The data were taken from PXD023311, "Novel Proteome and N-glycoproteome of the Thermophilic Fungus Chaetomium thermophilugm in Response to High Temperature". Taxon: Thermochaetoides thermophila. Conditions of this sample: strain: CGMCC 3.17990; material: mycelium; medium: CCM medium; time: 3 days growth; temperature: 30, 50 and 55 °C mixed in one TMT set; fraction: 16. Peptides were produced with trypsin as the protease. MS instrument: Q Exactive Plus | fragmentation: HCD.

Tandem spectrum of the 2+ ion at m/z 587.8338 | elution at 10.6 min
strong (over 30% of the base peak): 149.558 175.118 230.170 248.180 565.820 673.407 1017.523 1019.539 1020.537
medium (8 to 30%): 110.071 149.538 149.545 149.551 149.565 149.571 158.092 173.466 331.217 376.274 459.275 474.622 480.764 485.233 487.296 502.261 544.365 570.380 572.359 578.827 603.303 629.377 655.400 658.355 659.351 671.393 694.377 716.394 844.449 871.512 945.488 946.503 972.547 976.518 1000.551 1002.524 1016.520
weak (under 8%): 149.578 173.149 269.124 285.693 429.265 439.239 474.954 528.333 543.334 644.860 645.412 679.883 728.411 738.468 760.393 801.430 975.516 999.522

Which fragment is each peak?
| m/z | ion |
|---|---|
| 175.12 | y1 |
| 502.26 | y4 |
| 603.30 | y5 |
| 716.39 | y6 |
| 844.45 | y7 |
| 331.22 | b1 |
| 459.28 | b2 |
| 572.36 | b3 |
| 673.41 | b4 |
| 871.51 | b6 |
| 1000.55 | b7 |
| 158.09 | y1-NH3 |
| 485.23 | y4-NH3 |
| 655.40 | b4-H2O |
| 544.37 | a3 |
| 645.41 | a4 |
| 578.83 | precursor-H2O²⁺ |
| 230.17 | intact tag |

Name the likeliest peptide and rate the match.
(+229.16)-TQLTPTER
Chance of being right: 99%
Runners-up: none in contention

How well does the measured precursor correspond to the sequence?
Using the theoretical m/z of 587.8351, one obtains an error of -2.2 ppm.

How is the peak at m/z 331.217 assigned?
Peak m/z 331.217 -> b1: the first residue (T), charge 1+.